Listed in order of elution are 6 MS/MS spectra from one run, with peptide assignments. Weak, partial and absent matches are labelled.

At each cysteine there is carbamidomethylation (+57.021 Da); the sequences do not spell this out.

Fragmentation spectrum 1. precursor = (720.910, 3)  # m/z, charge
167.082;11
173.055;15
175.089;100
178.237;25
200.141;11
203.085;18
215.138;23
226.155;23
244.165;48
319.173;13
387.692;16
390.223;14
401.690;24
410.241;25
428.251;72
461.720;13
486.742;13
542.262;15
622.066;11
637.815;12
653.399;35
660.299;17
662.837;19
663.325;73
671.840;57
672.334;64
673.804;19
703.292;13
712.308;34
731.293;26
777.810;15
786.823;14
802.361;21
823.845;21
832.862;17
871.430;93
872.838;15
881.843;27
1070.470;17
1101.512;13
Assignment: AMGDEDS[Phospho]GDS[Phospho]DTS[Phospho]PKPSPK
Estimated confidence: less likely, 20%
Runners-up: AMGDEDSGDS[Phospho]DT[Phospho]S[Phospho]PKPSPK (less likely, 20%); AMGDEDS[Phospho]GDSDT[Phospho]S[Phospho]PKPSPK (less likely, 15%)
Precursor neutral mass: 2159.708 Da
What each peak is for the first candidate:
175.089	a(2)
203.085	b(2)
226.155	y(2)-H2O
244.165	y(2)
401.690	y(7)-H2O++
410.241	y(4)-H2O
428.251	y(4)
653.399	y(6)

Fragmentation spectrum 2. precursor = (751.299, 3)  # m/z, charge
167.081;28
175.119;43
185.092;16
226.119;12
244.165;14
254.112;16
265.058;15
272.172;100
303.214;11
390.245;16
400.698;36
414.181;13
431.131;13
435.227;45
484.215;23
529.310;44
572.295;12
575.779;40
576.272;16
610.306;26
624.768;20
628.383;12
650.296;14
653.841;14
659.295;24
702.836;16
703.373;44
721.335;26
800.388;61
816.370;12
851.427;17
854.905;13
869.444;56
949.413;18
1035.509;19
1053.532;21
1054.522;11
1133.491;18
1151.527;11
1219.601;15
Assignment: MGPSSS[Phospho]PIPS[Phospho]PSPS[Phospho]PTDSKR
Estimated confidence: about even, 50%
Runners-up: MGPSS[Phospho]SPIPS[Phospho]PSPS[Phospho]PTDSKR (less likely, 20%); MGPS[Phospho]SSPIPS[Phospho]PSPS[Phospho]PTDSKR (less likely, 15%)
Precursor neutral mass: 2250.875 Da
What each peak is for the first candidate:
175.119	y(1)
303.214	y(2)
390.245	y(3)
435.227	y(8)-H3PO4++
484.215	y(8)++
659.295	y(12)-H3PO4++
703.373	y(6)
869.444	y(8)-H3PO4
949.413	y(8)-H2O
1053.532	y(10)-H3PO4
1133.491	y(10)-H2O

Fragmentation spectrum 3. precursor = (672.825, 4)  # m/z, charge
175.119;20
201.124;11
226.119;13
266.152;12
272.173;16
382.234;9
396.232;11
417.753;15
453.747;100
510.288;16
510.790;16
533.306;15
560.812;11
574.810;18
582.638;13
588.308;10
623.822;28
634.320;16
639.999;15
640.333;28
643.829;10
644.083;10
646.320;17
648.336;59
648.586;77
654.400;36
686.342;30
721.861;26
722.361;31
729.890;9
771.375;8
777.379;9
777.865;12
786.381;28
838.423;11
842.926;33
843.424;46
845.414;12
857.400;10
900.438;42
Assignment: RPVVTTHDLEAPSRAN[Deamidated]S[Phospho]QDSLASR
Estimated confidence: about even, 55%
Runners-up: RPVVTTHDLEAPSRANS[Phospho]Q[Deamidated]DSLASR (less likely, 30%)
Precursor neutral mass: 2687.271 Da
What each peak is for the first candidate:
175.119	y(1)
201.124	internal VT
396.232	b(7)++
453.747	b(8)++
510.288	b(9)++
510.790	b(9)++ 13C
533.306	y(5)
574.810	b(10)++
582.638	b(16)+++
648.336	y(6)
654.400	b(6)
686.342	y(13)-H3PO4++
721.861	y(14)-H3PO4++
722.361	y(14)-H3PO4++ 13C
786.381	y(15)-H3PO4++
842.926	y(16)-H3PO4++
843.424	y(16)-H3PO4++ 13C
845.414	y(8)-H3PO4
900.438	y(17)-H3PO4++

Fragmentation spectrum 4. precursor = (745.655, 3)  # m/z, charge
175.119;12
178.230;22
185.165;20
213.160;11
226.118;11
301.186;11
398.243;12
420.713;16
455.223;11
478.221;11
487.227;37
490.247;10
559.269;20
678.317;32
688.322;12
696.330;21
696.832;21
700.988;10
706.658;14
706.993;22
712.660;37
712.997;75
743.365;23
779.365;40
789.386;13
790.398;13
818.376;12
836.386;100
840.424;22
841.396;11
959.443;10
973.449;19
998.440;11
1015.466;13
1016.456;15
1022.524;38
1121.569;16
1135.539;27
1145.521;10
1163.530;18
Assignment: TTRMS[Phospho]WPSSFHGTGTGGGSSR via the M+1 peak
Estimated confidence: more likely than not, 70%
Runners-up: TTRMSWPS[Phospho]SFHGTGTGGGSSR via the M+1 peak (less likely, 5%); T[Phospho]TRMSWPSSFHGTGTGGGSSR via the M+1 peak (less likely, 5%)
Precursor neutral mass: 2233.943 Da (M+1 peak)
What each peak is for the first candidate:
175.119	y(1)
478.221	y(11)-H2O++
487.227	y(11)++
490.247	b(4)
559.269	b(5)-H3PO4
678.317	y(8)
712.660	parent-H3PO4+++
712.997	parent-H3PO4+++ 13C
779.365	y(9)
818.376	y(10)-H2O
836.386	y(10)
973.449	y(11)
1016.456	b(9)-H3PO4
1163.530	b(10)-H3PO4

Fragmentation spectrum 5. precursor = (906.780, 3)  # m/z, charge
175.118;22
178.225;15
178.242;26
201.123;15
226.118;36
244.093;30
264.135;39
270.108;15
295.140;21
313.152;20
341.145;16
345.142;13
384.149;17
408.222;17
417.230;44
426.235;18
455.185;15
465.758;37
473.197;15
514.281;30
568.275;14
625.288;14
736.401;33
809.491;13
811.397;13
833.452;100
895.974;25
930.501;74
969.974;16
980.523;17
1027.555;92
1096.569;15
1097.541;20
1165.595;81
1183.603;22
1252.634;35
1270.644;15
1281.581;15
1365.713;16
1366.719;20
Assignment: DQTGALGPAPGASILSSS[Phospho]PPPPSTLYR via the M+1 peak
Estimated confidence: more likely than not, 80%
Runners-up: DQTGALGPAPGASILSS[Phospho]SPPPPSTLYR via the M+1 peak (less likely, 5%)
Precursor neutral mass: 2717.318 Da (M+1 peak)
What each peak is for the first candidate:
175.118	y(1)
201.123	internal SI
226.118	internal GPA
244.093	b(2)
313.152	internal PGAS
345.142	b(3)
384.149	b(4)-H2O
408.222	y(7)-H2O++
417.230	y(7)++
426.235	internal PGASI
455.185	b(5)-H2O
465.758	y(8)++
473.197	b(5)
514.281	y(9)++
568.275	b(6)-H2O
625.288	b(7)-H2O
736.401	y(6)
811.397	b(9)
833.452	y(7)
930.501	y(8)
1027.555	y(9)
1096.569	y(10)-H3PO4
1183.603	y(11)-H3PO4
1270.644	y(12)-H3PO4
1281.581	y(11)

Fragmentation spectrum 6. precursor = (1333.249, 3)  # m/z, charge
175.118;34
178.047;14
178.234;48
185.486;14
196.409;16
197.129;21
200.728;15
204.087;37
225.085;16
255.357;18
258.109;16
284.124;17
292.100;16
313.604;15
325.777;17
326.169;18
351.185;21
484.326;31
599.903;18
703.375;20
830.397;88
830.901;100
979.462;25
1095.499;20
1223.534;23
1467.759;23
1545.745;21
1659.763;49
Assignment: YFRVDADVERFFNY[Phospho]CGLDPEELENLGMENFAR via the M+2 peak
Estimated confidence: less likely, 20%
Runners-up: YFRVDADVERFFN[Deamidated]Y[Phospho]CGLDPEELENLGMENFAR via the M+1 peak (less likely, 15%); YFRVDADVERFFNY[Phospho]CGLDPEELEN[Deamidated]LGMENFAR via the M+1 peak (less likely, 15%); YFRVDADVERFFNY[Phospho]CGLDPEELENLGMEN[Deamidated]FAR via the M+1 peak (less likely, 5%)
Precursor neutral mass: 3996.725 Da (M+2 peak)
What each peak is for the first candidate:
175.118	y(1)
326.169	internal LDP
830.397	b(13)++
830.901	b(13)++ 13C
1095.499	b(9)
1545.745	b(12)

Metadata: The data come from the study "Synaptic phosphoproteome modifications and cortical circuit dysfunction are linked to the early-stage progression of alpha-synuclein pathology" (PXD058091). The specimen is from Mus musculus. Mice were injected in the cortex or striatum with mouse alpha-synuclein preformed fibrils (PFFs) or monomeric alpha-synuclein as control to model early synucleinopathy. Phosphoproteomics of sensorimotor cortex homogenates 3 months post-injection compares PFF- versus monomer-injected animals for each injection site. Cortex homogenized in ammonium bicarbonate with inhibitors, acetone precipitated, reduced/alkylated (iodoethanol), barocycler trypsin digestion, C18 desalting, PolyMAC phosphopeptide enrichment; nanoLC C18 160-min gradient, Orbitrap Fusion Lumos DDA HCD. Conditions of this sample: strain: C57; material: sensorimotor cortex homogenate; treatment: alpha-synuclein preformed fibrils; time: 3 months post-injection; extract: phosphopeptide enrichment (PolyMAC). Proteins were subjected to digestion with trypsin. Measured on Orbitrap Fusion Lumos (HCD).